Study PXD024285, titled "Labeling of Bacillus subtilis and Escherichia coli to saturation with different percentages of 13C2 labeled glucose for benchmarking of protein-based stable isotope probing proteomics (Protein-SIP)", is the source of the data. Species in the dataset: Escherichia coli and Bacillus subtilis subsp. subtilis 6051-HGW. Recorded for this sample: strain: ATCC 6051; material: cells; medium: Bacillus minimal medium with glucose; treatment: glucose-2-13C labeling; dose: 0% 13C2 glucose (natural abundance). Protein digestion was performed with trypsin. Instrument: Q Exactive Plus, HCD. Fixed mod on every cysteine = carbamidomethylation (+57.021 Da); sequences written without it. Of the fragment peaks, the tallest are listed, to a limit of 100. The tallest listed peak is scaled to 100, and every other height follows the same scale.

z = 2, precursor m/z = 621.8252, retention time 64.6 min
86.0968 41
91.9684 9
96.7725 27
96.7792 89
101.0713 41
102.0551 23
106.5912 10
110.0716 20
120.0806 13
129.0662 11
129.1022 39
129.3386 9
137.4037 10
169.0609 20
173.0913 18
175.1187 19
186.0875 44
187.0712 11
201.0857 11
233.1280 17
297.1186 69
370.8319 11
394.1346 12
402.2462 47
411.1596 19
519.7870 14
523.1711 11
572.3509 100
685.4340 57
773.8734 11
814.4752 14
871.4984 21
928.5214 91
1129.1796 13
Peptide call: EGQGGELGINIR, 0.99
Molecular formula: C51H87N17O19
Theoretical neutral mass: 1241.6364 Da
Mass error: -0.5 ppm
Share of listed intensity explained: 65%
Bond coverage: 8 of 11
Organism: Bacillus subtilis
Order not fixed by the main ion series: E1-G2, G8-I9, N10-I11
Fragment annotation:
175.1187 → y1
402.2462 → y3
572.3509 → y5
685.4340 → y6
814.4752 → y7
871.4984 → y8
928.5214 → y9
187.0712 → b2
519.7870 → y10-18(2+)
169.0609 → b2-18
297.1186 → b3-18
411.1596 → b5-18
102.0551 → a1
186.0875 → int GQ
86.0968 → immonium L/I
101.0713 → immonium Q